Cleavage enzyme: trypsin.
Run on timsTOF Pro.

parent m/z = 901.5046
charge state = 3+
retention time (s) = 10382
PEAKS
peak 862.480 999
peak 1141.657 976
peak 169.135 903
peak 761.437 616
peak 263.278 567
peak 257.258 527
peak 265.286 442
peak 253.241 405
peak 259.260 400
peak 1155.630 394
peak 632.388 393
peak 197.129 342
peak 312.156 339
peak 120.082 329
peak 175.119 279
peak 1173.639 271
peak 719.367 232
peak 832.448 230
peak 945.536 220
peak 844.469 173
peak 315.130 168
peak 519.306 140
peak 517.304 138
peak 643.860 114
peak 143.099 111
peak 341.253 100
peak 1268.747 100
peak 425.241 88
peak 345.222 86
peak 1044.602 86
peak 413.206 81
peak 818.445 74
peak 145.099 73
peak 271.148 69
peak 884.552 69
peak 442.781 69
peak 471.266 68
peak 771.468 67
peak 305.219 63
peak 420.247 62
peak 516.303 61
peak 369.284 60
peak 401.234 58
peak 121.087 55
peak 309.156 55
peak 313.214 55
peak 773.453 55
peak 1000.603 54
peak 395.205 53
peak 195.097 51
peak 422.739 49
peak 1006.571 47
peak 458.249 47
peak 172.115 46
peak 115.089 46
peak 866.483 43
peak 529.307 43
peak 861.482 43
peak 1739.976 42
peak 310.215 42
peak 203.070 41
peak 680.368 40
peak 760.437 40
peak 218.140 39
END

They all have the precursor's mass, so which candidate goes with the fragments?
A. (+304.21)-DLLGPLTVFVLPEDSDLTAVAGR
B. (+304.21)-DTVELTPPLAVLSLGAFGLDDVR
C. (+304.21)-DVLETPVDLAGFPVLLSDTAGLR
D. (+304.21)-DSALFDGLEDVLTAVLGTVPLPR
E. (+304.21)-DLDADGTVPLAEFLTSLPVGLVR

Best fit: C

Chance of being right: 0.99
Peak assignments: y1+ 175.119, y3+ 345.222, y5+ 517.304, y7+ 719.367, y8+ 832.448, y9+ 945.536, y10+ 1044.602, y11+ 1141.657, b1+ 420.247, b2+ 519.306, b3+ 632.388, b4+ 761.437, b5+ 862.480, b8+ 1173.639, b5-H2O+ 844.469, b8-H2O+ 1155.630, b14-H2O+ 1739.976, internal PV-CO 169.135, internal PV 197.129, internal PVD 312.156, internal PVDL 425.241, imm F 120.082, imm F isotope 121.087